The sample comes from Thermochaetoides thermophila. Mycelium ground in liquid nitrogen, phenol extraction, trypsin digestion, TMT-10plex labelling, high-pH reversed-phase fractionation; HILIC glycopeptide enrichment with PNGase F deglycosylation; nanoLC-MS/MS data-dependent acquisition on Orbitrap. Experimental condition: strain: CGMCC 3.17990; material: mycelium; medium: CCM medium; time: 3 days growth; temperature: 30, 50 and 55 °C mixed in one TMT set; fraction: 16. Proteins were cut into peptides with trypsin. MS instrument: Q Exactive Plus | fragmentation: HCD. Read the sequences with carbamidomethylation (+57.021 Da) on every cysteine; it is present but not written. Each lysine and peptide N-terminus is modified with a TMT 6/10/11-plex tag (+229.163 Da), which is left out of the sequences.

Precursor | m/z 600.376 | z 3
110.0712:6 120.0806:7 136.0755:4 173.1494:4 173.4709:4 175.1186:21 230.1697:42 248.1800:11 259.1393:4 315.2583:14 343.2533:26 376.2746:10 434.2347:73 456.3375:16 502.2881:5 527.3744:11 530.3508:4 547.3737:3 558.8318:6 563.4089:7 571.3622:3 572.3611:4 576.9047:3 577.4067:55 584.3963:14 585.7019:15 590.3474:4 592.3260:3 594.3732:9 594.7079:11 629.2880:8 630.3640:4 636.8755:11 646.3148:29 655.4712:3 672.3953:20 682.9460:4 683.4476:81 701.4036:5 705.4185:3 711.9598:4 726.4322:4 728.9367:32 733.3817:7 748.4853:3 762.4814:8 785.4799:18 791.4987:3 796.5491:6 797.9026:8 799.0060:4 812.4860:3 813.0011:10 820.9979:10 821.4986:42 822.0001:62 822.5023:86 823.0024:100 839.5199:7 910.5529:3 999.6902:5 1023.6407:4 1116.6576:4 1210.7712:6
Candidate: LLAGVLKPDGTTR
Posterior probability: 99%
Mods: only the fixed ones; Molecular formula: C75[13C]8H145N19[15N]2O22; Calculated monoisotopic mass: 1798.1082 Da; Matched intensity: 52%; Cleavages seen: 11 of 12; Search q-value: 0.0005; From protein: Translation initiation factor RLI1 (RLI1, G0SEV9); Protein positions: 394-406; Precursor neutral mass: 1798.106 Da
Labelled peaks:
110.0712 6 unassigned
120.0806 7 unassigned
136.0755 4 unassigned
173.1494 4 unassigned
173.4709 4 unassigned
175.1186 21 y1
230.1697 42 cleaved tag
248.1800 11 unassigned
259.1393 4 y2-NH3
315.2583 14 a1
343.2533 26 b1
376.2746 10 unassigned
434.2347 73 y4
456.3375 16 b2
502.2881 5 y7++
527.3744 11 b3
530.3508 4 unassigned
547.3737 3 unassigned
558.8318 6 y8++
563.4089 7 unassigned
571.3622 3 unassigned
572.3611 4 unassigned
576.9047 3 unassigned
577.4067 55 b7++
584.3963 14 b4
585.7019 15 unassigned
590.3474 4 unassigned
592.3260 3 unassigned
594.3732 9 prec-H2O+++
594.7079 11 prec-H2O+++ isotope
629.2880 8 y6-NH3
630.3640 4 unassigned
636.8755 11 y10++
646.3148 29 y6
655.4712 3 unassigned
672.3953 20 y11++
682.9460 4 unassigned
683.4476 81 b9++
701.4036 5 unassigned
705.4185 3 unassigned
711.9598 4 b10++
726.4322 4 unassigned
728.9367 32 y12++
733.3817 7 unassigned
748.4853 3 unassigned
762.4814 8 b11++
785.4799 18 unassigned
791.4987 3 unassigned
796.5491 6 b6
797.9026 8 unassigned
799.0060 4 unassigned
812.4860 3 unassigned
813.0011 10 b12++
820.9979 10 unassigned
821.4986 42 unassigned
822.0001 62 unassigned
822.5023 86 unassigned
823.0024 100 unassigned
839.5199 7 unassigned
910.5529 3 unassigned
999.6902 5 unassigned
1023.6407 4 unassigned
1116.6576 4 y8
1210.7712 6 unassigned